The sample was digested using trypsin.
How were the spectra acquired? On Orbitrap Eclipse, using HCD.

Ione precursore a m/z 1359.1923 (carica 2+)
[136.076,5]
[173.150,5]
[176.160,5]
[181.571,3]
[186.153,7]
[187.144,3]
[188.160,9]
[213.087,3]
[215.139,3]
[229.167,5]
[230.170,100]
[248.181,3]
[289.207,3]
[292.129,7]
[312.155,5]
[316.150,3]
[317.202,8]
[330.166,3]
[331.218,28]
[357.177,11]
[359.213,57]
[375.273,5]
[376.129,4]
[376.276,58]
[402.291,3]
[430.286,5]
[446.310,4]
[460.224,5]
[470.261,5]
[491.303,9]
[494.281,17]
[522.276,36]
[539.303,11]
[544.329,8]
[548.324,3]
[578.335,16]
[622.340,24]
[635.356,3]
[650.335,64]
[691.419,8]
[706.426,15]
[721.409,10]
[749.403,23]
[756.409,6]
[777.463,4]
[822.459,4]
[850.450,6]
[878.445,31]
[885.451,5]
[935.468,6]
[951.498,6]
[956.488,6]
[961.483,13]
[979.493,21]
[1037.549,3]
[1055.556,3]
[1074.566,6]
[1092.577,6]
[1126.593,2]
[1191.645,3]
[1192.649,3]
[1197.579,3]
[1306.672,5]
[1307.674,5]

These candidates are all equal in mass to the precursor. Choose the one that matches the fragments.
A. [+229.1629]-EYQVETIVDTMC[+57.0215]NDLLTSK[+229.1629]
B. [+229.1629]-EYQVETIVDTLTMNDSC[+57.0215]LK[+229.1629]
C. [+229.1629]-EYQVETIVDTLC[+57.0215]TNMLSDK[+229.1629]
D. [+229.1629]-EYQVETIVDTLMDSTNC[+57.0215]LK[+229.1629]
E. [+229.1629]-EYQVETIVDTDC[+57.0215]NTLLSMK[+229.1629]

C, that is, [+229.1629]-EYQVETIVDTLC[+57.0215]TNMLSDK[+229.1629].

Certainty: high
Matched peaks:
* 136.076 = immonium Y
* 187.144 = int(TI-CO)
* 215.139 = int(TI)
* 230.170 = whole tag
* 292.129 = int(YQ)
* 312.155 = int(VET-H2O)
* 316.150 = int(VDT)
* 330.166 = int(VET)
* 331.218 = a1
* 357.177 = int(QVE)
* 359.213 = b1
* 376.129 = int(C[+57.0215]TN)
* 376.276 = y1
* 460.224 = int(TNML)
* 491.303 = y2
* 494.281 = a2
* 522.276 = b2
* 578.335 = y3
* 622.340 = a3
* 650.335 = b3
* 691.419 = y4
* 721.409 = a4
* 749.403 = b4
* 822.459 = y5
* 850.450 = a5
* 878.445 = b5
* 951.498 = a6
* 961.483 = b6-H2O
* 979.493 = b6
* 1037.549 = y7
* 1074.566 = b7-H2O
* 1092.577 = b7
* 1191.645 = b8
* 1192.649 = b8 isotope
* 1197.579 = y8
* 1306.672 = b9
* 1307.674 = b9 isotope